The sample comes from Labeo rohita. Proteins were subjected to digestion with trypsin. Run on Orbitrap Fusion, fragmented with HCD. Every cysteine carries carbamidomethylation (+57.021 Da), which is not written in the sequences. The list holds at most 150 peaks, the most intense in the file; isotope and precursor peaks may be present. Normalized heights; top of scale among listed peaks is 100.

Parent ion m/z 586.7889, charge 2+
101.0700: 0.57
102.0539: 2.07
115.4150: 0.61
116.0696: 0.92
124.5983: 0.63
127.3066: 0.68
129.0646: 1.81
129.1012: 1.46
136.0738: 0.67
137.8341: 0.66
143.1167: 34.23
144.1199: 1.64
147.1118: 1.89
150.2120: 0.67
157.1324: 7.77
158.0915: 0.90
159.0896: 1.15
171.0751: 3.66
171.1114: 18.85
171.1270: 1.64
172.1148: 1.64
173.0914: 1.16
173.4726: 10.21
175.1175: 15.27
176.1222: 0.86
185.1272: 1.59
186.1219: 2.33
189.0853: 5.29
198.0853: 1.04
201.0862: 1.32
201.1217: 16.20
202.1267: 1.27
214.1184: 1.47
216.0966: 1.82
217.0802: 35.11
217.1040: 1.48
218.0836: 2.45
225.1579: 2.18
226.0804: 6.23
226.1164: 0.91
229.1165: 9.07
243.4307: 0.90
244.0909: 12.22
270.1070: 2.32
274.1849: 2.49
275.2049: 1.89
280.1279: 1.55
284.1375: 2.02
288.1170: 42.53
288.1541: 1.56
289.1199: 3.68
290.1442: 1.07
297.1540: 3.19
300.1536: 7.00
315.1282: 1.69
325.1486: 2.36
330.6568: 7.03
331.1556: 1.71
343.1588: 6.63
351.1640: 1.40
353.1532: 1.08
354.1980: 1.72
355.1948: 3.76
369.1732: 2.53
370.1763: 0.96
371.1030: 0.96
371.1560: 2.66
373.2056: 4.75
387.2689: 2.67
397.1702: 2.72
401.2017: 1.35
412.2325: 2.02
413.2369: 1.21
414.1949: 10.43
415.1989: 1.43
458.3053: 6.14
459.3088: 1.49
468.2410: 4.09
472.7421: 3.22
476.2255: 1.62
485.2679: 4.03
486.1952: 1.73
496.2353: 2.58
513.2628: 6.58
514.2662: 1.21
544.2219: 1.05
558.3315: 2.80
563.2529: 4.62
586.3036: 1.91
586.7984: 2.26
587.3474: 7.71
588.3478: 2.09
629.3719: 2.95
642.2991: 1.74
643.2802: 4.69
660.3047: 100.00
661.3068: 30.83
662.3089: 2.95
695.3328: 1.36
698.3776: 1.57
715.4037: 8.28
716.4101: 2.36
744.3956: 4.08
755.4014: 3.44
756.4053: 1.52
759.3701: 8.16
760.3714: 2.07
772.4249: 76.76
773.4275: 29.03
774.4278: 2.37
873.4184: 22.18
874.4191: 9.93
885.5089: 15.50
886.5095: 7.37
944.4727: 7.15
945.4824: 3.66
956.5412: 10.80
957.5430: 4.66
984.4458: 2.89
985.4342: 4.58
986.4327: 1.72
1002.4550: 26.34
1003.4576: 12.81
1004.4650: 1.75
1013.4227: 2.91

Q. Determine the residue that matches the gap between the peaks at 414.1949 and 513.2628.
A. Gap 99.0679: valine (V), residue mass 99.0684.

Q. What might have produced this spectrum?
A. AVENVPSWDR [0.99]

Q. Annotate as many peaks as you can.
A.
- y5, 660.3047
- a2, 143.1167
- y5 13C, 661.3068
- y8, 1002.4550
- y7, 873.4184
- b2, 171.1114
- int. VE-CO, 201.1217
- y1, 175.1175
- y8 13C, 1003.4576
- int. EN, 244.0909
- b4, 414.1949
- y7 13C, 874.4191
- int. VE, 229.1165
- y6, 759.3701
- y5 2+, 330.6568
- b3, 300.1536
- int. VEN, 343.1588
- b5, 513.2628
- int. EN-H2O, 226.0804
- y5-NH3, 643.2802
- y4, 563.2529
- y8-NH3, 985.4342
- a5, 485.2679
- y5 13C2, 662.3089
- y8-H2O, 984.4458
- b4-NH3, 397.1702
- b5-NH3, 496.2353
- int. VEN-H2O, 325.1486
- int. NV-CO, 186.1219
- immonium E, 102.0539
- y6 13C, 760.3714
- int. EN-CO, 216.0966
- y8 13C2, 1004.4650
- y5-H2O, 642.2991
- int. PSWD, 486.1952
- y8-NH3 13C, 986.4327
- y5 2+ 13C, 331.1556
- a2 13C, 144.1199
- b2 13C, 172.1148
- y3, 476.2255
- int. NV, 214.1184
- b4 13C, 415.1989
- int. VE-CO 13C, 202.1267
- b5 13C, 514.2662
- immonium W, 159.0896
- y2, 290.1442
- y1-NH3, 158.0915
- y1 13C, 176.1222
Looks chimeric with: TDAIGQEALVR (2+), giving b2 217.0802, y2 274.1849, b3 288.1170, y3 387.2689, b4 401.2017, y4 458.3053, y5 587.3474, y6 715.4037, y7 772.4249, y8 885.5089, y9 956.5412